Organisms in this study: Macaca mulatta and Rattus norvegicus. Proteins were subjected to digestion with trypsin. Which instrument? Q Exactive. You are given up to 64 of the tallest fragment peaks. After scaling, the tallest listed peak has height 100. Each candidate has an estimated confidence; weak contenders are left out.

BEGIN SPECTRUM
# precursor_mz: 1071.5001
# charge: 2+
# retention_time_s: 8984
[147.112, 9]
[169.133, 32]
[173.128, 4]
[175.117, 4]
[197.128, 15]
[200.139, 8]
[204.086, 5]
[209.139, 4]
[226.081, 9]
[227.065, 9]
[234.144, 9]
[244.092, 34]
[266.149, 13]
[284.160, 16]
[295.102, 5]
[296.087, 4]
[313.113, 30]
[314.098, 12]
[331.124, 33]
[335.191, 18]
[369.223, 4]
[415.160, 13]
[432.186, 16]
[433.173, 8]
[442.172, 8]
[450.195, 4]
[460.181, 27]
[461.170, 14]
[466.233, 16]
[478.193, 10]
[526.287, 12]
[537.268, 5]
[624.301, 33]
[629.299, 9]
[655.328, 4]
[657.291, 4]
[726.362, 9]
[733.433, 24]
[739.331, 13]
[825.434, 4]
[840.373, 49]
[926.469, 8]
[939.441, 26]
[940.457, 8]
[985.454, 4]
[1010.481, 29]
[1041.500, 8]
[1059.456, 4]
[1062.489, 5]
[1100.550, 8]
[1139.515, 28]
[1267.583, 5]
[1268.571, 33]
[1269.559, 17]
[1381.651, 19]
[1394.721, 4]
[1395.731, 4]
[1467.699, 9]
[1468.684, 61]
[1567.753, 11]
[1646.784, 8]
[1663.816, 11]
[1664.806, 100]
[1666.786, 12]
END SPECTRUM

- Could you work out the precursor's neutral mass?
  In daltons, 2140.986, from (m/z − 1.00728) × 2.

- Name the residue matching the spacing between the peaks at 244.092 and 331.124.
  The separation is 87.032, consistent with serine (S) at residue mass 87.032.

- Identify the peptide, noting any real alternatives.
  - QDSFPVSLEQ(+0.98)AVTDSAMTSK: 99%

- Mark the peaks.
  147.112 (y1); 234.144 (y2); 335.191 (y3); 466.233 (y4); 537.268 (y5); 624.301 (y6); 739.331 (y7); 840.373 (y8); 939.441 (y9); 1010.481 (y10); 1139.515 (y11); 1268.571 (y12); 1381.651 (y13); 1468.684 (y14); 1567.753 (y15); 1664.806 (y16); 244.092 (b2); 331.124 (b3); 478.193 (b4); 1646.784 (y16-H2O); 226.081 (b2-H2O); 227.065 (b2-NH3); 313.113 (b3-H2O); 314.098 (b3-NH3); 460.181 (b4-H2O); 461.170 (b4-NH3); 657.291 (b6-NH3); 985.454 (b9-H2O); 450.195 (a4); 1062.489 (prec-H2O^2); 169.133 (int. PV-CO); 197.128 (int. PV); 266.149 (int. PVS-H2O); 284.160 (int. PVS); 526.287 (int. PVSLE); 655.328 (int. PVSLEQ(+0.98))